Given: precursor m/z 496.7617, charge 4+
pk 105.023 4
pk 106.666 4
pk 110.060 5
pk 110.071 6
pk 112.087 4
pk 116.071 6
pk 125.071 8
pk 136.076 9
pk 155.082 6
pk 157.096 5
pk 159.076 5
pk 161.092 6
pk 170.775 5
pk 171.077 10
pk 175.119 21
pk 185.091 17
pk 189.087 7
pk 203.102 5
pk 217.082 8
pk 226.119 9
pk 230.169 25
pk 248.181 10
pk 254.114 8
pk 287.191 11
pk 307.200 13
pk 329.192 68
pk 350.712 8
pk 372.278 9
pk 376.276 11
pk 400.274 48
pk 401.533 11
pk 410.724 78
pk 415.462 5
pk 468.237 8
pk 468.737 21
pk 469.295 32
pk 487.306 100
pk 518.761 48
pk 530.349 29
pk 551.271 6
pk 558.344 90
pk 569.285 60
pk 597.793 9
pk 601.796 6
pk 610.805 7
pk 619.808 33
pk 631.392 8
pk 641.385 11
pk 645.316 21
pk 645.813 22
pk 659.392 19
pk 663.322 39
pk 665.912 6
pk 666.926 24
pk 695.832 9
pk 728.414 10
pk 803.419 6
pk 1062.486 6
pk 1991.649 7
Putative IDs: {"[+229.1629]-GLSATSTTTDAYTRPGR": "almost certain"}
PTMs: a TMT 6/10/11-plex tag on the N-terminus | Chemical formula: C80[13C]4H139N24[15N]O30 | Mass error: -2.4 ppm | Intensity explained: 77% | Protein: TonB-dependent hemoglobin/transferrin/lactoferrin family receptor (D0Y83_06255, A0A5P6NFB9) | Organism: Qipengyuania flava
Identified fragments:
487.306: b3
558.344: b4
410.724: y7(2+)
329.192: y3
569.285: y10(2+)
518.761: y9(2+)
400.274: b2
663.322: y12(2+)
619.808: y11(2+)
469.295: b3-18
530.349: a4
230.169: tag ion
175.119: y1
659.392: b5
185.091: internal TT-18
287.191: b1
641.385: b5-18
728.414: b6-18
171.077: internal TS-18
372.278: a2
136.076: Y immonium
631.392: a5
468.237: y8(2+)
217.082: internal TD
610.805: y11-18(2+)
189.087: internal TS
161.092: internal TS-28
155.082: internal PG
803.419: y7-17
159.076: internal SA
203.102: internal TT
112.087: R-17 immonium

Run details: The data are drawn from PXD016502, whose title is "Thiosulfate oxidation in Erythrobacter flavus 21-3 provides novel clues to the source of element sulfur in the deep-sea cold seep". Material from Qipengyuania flava was analysed. Sample details: strain: 21-3; genome: CP032228; material: cells; genotype: wild type; medium: 2216E marine broth in artificial seawater. The protein sample was treated with trypsin for digestion. Measured on Q Exactive Plus (HCD).